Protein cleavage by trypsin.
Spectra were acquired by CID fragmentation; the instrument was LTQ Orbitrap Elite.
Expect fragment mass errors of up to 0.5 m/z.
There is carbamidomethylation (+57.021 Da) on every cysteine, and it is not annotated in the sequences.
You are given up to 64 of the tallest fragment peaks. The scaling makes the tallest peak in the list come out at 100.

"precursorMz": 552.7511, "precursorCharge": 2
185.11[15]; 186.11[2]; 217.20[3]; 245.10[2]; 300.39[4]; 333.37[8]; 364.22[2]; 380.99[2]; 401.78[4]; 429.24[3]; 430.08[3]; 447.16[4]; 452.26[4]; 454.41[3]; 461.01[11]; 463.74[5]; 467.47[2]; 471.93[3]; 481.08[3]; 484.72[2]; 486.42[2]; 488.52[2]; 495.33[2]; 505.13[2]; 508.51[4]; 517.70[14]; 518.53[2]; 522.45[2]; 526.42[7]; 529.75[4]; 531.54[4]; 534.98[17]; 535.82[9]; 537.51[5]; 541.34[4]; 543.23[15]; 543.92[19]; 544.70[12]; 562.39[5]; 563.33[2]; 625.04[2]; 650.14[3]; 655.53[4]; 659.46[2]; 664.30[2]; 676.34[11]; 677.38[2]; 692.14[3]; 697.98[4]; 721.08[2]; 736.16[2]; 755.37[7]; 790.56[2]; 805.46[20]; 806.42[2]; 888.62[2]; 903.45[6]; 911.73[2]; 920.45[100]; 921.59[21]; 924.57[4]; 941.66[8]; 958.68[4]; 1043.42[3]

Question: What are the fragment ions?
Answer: 333.37 = y2; 447.16 = y3; 562.39 = y4; 676.34 = y5; 805.46 = y6; 920.45 = y7; 461.01 = y7++; 517.70 = y8++; 185.11 = b2; 300.39 = b3; 543.23 = b5; 903.45 = y7-NH3; 526.42 = b5-NH3; 755.37 = b7-NH3; 543.92 = p-H2O++; 563.33 = y4 M+1; 677.38 = y5 M+1; 806.42 = y6 M+1; 921.59 = y7 M+1

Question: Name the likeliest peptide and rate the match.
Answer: ALDENDNWK
Confidence: 99%